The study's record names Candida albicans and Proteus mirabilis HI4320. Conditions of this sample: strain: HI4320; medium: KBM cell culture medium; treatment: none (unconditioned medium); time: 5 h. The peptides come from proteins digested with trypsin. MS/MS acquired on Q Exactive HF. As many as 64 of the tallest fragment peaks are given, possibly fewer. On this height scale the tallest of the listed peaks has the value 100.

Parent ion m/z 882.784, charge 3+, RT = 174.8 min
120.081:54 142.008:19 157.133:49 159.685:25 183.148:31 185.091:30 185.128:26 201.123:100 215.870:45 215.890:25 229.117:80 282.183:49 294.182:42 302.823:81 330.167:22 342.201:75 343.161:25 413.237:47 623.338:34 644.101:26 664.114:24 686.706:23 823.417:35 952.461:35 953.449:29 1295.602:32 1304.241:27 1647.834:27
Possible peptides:
- DLLALNDTTPIAIEDVEAESELFK - 0.90
Modified residues: none | Formula: C117H188N26O43 | Theoretical neutral mass: 2645.3324 Da | Backbone bonds with an ion: 8 of 23
Fragment assignments: 201.123 -> a2 | 229.117 -> b2 | 342.201 -> b3 | 120.081 -> imm F | 282.183 -> int(PIA) | 157.133 -> int(LA-28) | 413.237 -> b4 | 294.182 -> y2 | 823.417 -> y7 | 952.461 -> y8 | 623.338 -> y5 | 1295.602 -> y11 | 185.128 -> int(LA) | 343.161 -> int(LND) | 330.167 -> int(SEL)